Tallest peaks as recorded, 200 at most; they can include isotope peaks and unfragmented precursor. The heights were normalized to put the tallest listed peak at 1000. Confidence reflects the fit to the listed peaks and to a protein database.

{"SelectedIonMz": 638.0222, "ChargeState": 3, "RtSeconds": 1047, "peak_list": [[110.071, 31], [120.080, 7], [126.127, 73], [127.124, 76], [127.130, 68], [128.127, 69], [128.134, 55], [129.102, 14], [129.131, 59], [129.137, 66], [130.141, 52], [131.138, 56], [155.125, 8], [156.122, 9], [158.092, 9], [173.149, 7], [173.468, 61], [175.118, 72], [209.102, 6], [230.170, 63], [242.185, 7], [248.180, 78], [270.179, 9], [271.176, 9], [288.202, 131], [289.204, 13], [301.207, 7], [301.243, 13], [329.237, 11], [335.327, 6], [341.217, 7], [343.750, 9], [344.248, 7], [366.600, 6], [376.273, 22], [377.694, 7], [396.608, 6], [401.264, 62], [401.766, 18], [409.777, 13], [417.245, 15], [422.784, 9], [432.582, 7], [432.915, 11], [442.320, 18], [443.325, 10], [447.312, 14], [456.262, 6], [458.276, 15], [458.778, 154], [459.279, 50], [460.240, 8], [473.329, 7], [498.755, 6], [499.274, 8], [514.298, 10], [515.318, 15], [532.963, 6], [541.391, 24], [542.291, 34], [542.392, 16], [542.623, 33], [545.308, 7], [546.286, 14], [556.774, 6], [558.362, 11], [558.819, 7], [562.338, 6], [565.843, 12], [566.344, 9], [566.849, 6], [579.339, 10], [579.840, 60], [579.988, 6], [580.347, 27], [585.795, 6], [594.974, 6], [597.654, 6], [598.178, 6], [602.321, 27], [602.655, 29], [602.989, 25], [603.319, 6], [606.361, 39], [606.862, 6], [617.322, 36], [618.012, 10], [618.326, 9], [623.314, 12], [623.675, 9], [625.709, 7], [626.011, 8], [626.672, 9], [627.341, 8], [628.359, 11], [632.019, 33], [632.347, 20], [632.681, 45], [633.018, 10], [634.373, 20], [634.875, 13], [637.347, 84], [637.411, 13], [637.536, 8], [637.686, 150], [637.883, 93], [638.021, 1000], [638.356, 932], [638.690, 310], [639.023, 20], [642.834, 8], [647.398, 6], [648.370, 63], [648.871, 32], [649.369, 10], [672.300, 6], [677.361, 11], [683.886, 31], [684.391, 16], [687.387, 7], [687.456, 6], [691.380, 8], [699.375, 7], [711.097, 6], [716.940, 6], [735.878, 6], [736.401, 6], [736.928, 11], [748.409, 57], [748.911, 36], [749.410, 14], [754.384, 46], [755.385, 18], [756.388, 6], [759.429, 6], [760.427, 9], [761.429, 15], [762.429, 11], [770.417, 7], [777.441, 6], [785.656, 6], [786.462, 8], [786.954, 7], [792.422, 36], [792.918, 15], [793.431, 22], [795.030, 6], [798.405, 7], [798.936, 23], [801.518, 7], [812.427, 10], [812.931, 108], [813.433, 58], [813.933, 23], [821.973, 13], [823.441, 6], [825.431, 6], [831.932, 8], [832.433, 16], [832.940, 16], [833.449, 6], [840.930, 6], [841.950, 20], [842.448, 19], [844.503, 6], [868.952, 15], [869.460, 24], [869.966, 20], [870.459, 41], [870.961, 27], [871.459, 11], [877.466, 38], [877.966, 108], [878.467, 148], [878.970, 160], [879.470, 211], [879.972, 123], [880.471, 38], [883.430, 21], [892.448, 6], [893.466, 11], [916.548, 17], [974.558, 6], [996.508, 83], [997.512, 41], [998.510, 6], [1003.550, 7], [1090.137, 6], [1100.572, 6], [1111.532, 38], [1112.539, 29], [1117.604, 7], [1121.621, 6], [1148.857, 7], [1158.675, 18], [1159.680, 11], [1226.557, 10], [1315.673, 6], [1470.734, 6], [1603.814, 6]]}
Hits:
#1 (+229.16)-VK(+229.16)DDLEHAEEIR: 99%
PTMs: a TMT 6/10/11-plex tag on the N-terminus and a TMT 6/10/11-plex tag on K2 | Chemical formula: C77[13C]8H140N20[15N]2O27 | Calculated mass: 1911.0467 Da | Precursor error: -1.0 ppm | Bond coverage: 11 of 11 | Organism: Chaetomium thermophilum | Observed mass: 1911.045 Da
Labelled peaks: imm. H 110.07, reporter ion 126.13, reporter ion 127.12, reporter ion 127.13, reporter ion 128.13, reporter ion 128.13, reporter ion 129.13, reporter ion 129.14, reporter ion 130.14, reporter ion 131.14, y1-NH3 158.09, y1 175.12, int HA 209.10, intact tag 230.17, y2-NH3 271.18, y2 288.20, y2 isotope 289.20, a1 301.24, b1 329.24, b2^2+ 343.75, y6^2+ 377.69, b3^2+ 401.26, b3^2+ isotope 401.77, y3 417.25, b4^2+ 458.78, b4^2+ isotope 459.28, y8^2+ 498.76, b5^2+ 515.32, y4 546.29, b6^2+ 579.84, b6^2+ isotope 580.35, y5 617.32, y5 isotope 618.33, prec-H2O^3+ 632.02, prec^3+ 638.02, prec^3+ isotope 638.36, prec^3+ 2nd isotope 638.69, prec^3+ 3rd isotope 639.02, b7^2+ 648.37, b7^2+ isotope 648.87, b7^2+ 2nd isotope 649.37, b8^2+ 683.89, b8^2+ isotope 684.39, b9^2+ 748.41, b9^2+ isotope 748.91, b9^2+ 2nd isotope 749.41, y6 754.38, y6 isotope 755.39, y6 2nd isotope 756.39, b3 801.52, b10^2+ 812.93, b10^2+ isotope 813.43, b10^2+ 2nd isotope 813.93, y7 883.43, b4 916.55, y8 996.51, y8 isotope 997.51, y8 2nd isotope 998.51, y9 1111.53, y9 isotope 1112.54, b6 1158.68, b6 isotope 1159.68, y10 1226.56

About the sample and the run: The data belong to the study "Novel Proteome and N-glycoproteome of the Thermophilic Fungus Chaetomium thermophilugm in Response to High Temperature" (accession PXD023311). The sample is from Thermochaetoides thermophila. The protease here was trypsin. Fragment spectra were generated by HCD and measured on Q Exactive Plus.